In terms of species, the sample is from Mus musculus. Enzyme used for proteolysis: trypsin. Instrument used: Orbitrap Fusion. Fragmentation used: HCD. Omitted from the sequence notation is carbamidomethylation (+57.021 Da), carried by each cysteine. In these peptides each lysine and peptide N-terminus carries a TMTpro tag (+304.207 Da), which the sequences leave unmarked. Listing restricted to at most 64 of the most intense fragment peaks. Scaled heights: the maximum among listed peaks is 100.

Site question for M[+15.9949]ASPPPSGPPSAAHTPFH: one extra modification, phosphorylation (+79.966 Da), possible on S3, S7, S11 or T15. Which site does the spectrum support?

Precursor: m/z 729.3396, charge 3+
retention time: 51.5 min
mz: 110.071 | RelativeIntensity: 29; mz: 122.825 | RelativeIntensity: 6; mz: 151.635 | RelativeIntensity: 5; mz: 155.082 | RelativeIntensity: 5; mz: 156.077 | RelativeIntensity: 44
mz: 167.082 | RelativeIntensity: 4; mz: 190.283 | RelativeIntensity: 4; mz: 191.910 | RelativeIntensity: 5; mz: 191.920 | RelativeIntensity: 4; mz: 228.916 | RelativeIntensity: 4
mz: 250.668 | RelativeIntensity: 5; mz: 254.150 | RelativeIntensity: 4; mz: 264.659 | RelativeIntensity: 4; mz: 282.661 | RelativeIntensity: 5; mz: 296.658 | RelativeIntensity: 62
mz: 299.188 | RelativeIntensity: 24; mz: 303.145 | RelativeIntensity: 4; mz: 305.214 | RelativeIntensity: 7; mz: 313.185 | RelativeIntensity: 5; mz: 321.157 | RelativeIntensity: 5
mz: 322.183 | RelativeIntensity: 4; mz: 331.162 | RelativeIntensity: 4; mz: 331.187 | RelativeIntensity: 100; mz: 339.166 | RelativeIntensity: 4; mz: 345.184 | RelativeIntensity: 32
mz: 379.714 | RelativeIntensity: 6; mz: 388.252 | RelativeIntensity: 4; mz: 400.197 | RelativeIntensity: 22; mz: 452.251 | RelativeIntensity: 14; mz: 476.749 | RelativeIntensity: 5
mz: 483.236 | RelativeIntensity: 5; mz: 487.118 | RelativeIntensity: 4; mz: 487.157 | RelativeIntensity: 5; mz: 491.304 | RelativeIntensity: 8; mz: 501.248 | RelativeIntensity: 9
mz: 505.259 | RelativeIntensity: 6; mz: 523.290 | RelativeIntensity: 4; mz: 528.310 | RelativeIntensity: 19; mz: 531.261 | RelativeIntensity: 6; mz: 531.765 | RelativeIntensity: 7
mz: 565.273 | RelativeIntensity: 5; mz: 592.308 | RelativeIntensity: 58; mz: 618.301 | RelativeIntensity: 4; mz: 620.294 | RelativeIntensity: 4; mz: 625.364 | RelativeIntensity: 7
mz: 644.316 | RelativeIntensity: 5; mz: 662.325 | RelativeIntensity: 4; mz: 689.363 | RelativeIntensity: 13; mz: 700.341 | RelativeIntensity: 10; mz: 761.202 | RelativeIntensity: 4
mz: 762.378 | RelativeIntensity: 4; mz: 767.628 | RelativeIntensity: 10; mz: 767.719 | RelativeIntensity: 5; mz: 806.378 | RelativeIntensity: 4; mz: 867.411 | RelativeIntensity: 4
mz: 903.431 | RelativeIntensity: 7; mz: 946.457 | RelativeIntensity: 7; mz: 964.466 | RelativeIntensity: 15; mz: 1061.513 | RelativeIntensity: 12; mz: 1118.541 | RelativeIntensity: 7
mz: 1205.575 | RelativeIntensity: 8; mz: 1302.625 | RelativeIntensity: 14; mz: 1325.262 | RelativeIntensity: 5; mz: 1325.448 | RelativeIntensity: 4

Modification at S3 explains y_14++ at 700.341, y_12 at 1205.575 and y_13 at 1302.625; modification at S7 does not. When tested against y_9 at 964.466, y_10 at 1061.513 and y_13 at 1302.625, the placement at S3 holds and the placement at S11 does not. On the basis of y_9 at 964.466, y_10 at 1061.513 and y_13 at 1302.625, the site that fits is S3, not T15. The modification is placed on S3, which gives M[+15.9949]AS[+79.9663]PPPSGPPSAAHTPFH.

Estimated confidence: almost certain
Identified fragments: Imm-H at 110.071, internal-GP at 155.082, y_1 at 156.077, y_2 at 303.145, cleaved tag at 305.214, internal-PPSG at 339.166, y_3 at 400.197, b_1 at 452.251, y_4-H2O at 483.236, y_4 at 501.248, b_2 at 523.290, y_10++ at 531.261, y_10++ iso1 at 531.765, internal-PSAAHT at 565.273, b_3-H3PO4 at 592.308, y_5-H2O at 620.294, b_4-H3PO4 at 689.363, y_14++ at 700.341, y_8 at 867.411, y_9-H2O at 946.457, y_9 at 964.466, y_10 at 1061.513, y_11 at 1118.541, y_12 at 1205.575, y_13 at 1302.625